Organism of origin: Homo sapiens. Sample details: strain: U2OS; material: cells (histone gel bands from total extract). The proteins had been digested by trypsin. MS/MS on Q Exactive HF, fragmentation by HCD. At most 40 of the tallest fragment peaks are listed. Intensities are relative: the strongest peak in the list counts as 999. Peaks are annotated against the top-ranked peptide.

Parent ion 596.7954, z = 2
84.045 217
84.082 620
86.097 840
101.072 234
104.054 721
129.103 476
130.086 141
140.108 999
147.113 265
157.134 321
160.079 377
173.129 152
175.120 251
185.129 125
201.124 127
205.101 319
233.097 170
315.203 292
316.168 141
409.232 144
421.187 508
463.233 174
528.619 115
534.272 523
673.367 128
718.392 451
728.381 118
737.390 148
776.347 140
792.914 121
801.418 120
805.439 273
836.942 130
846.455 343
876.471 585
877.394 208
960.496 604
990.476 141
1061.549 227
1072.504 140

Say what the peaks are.
421.187 is y3 +RMD, 534.272 is y4 +I, 718.392 is y5 +K[+56.0262], 846.455 is y6 +Q, 960.496 is y7 +N, 1061.549 is y8 +T, 233.097 is b2 +MT, 205.101 is a2, 84.045 is immonium Q-NH3, 86.097 is immonium L/I, 101.072 is immonium Q, 104.054 is immonium M

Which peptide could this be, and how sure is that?
MTNQK[+56.0262]IRMD
Match confidence: 90%

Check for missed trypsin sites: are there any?
1, after R7.

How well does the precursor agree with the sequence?
The expected m/z is 596.7943, making the error +1.9 ppm.

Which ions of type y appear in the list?
y3, y4, y5, y6, y7 and y8.

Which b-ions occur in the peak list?
b2.